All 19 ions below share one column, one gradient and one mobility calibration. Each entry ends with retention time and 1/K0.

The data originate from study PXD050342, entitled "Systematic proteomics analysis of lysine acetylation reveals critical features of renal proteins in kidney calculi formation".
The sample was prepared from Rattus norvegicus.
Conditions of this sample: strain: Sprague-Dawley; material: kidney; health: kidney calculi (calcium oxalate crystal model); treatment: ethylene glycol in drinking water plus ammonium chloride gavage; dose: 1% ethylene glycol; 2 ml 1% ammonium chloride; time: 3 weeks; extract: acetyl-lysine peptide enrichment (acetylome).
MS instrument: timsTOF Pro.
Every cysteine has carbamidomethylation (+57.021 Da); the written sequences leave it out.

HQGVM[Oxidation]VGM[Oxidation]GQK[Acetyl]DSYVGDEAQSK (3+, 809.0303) RT 16.3 min; 1/K0 = 0.962
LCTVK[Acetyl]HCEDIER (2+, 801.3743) RT 13.8 min; 1/K0 = 1.104
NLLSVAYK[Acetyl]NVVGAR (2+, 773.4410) RT 49.5 min; 1/K0 = 1.025
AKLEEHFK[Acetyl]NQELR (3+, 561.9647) RT 16.2 min; 1/K0 = 0.833
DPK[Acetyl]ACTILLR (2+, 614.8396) RT 35.5 min; 1/K0 = 0.935
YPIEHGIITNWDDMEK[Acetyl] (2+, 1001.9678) RT 44.7 min; 1/K0 = 1.189
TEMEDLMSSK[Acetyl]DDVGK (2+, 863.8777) RT 34.4 min; 1/K0 = 1.095
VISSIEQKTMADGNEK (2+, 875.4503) RT 18.9 min; 1/K0 = 1.125
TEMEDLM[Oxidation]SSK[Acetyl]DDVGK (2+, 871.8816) RT 23.4 min; 1/K0 = 1.102
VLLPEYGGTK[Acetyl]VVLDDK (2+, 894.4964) RT 45.1 min; 1/K0 = 1.147
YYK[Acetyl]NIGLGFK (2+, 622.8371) RT 38.5 min; 1/K0 = 0.955
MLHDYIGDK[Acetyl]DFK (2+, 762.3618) RT 29.5 min; 1/K0 = 1.050
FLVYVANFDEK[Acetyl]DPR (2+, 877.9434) RT 48.3 min; 1/K0 = 1.116
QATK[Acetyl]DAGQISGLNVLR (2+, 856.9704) RT 37.0 min; 1/K0 = 1.103
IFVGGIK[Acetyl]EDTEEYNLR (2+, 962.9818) RT 42.3 min; 1/K0 = 1.178
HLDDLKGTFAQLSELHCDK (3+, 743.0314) RT 42.1 min; 1/K0 = 1.052
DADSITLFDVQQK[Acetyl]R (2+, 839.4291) RT 44.6 min; 1/K0 = 1.082
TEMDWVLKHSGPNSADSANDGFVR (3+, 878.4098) RT 34.9 min; 1/K0 = 1.006
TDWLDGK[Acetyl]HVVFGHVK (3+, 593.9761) RT 39.1 min; 1/K0 = 0.877